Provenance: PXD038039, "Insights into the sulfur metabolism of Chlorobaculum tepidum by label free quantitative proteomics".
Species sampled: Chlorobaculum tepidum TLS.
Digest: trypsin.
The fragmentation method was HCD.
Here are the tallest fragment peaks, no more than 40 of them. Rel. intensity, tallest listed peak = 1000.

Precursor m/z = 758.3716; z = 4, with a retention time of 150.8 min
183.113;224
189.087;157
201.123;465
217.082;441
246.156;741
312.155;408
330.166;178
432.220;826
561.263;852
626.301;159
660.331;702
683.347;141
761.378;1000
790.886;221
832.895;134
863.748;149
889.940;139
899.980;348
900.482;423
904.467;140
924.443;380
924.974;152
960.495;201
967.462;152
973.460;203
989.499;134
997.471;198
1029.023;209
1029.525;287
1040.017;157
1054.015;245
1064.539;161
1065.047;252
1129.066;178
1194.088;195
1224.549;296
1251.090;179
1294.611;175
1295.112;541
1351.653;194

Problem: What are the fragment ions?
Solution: 246.156 = y2 | 432.220 = y4 | 561.263 = y5 | 660.331 = y6 | 761.378 = y7 | 924.443 = y8 | 1224.549 = y11 | 924.974 = y16^2 | 960.495 = y17^2 | 1029.023 = y18^2 | 1064.539 = y19^2 | 1129.066 = y20^2 | 1251.090 = y22^2 | 1294.611 = y23^2 | 201.123 = b2 | 330.166 = b3 | 790.886 = b14^2 | 989.499 = b18^2 | 1054.015 = b19^2 | 183.113 = b2-18 | 312.155 = b3-18 | 189.087 = SE-28 internal | 217.082 = SE internal | 1029.525 = y18^2 iso1 | 1065.047 = y19^2 iso1

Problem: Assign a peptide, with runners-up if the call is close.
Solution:
#1 ISELSDEEAHAIREIIGNEYTVEGEAR, 0.99

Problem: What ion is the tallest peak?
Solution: Peak m/z 761.378 -> y7: the last 7 residues (TVEGEAR), charge 1+.

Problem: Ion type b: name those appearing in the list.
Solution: b2, b3, b14, b18 and b19.

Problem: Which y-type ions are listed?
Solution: y2, y4, y5, y6, y7, y8, y11, y16, y17, y18, y19, y20, y22 and y23.

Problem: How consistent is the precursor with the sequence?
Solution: The deviation from the calculated m/z of 758.3717 is -0.2 ppm.